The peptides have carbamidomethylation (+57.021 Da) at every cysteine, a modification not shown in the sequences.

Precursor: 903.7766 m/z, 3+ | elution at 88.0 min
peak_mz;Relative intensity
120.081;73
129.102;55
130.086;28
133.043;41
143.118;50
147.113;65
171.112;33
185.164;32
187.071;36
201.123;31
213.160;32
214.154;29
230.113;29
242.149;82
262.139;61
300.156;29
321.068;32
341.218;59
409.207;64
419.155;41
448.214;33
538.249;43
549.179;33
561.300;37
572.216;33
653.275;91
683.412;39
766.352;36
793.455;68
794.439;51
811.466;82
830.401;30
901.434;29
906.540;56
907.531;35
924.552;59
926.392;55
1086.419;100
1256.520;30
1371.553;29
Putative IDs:
1) QLVLQTGALVLSDN(+0.98)GICCIDEFDK (99%)
Modifications: deamidation on N14; Monoisotopic mass: 2708.3037 Da; Protein: DNA replication licensing factor MCM4 (MCM4, P33991); Taxon: Homo sapiens
Peak identities: 120.081 imm(F), 129.102 y(1)-H2O+, 130.086 y(1)-NH3+, 133.043 imm(C(cam)), 143.118 int GI-CO, 147.113 y(1)+, 171.112 int GI, 185.164 int LV-CO, 201.123 int LS, 213.160 int LV, 214.154 a(2)+, 230.113 int QT, 242.149 b(2)+, 262.139 y(2)+, 321.068 int CC, 341.218 b(3)+, 409.207 y(3)+, 538.249 y(4)+, 549.179 int CCID, 653.275 y(5)+, 683.412 b(6)+, 793.455 b(8)-H2O+, 794.439 b(8)-NH3+, 811.466 b(8)+, 906.540 b(9)-H2O+, 907.531 b(9)-NH3+, 924.552 b(9)+, 926.392 y(7)+, 1086.419 y(8)+, 1256.520 y(10)+, 1371.553 y(11)+

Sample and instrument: Species of origin: Homo sapiens. Recorded for this sample: strain: SW480; material: cells; health: colon carcinoma; treatment: KP1339; extract: cytoplasmic fraction; method: Q Exactive shotgun proteomics. The protease used was trypsin. Fragmentation by HCD.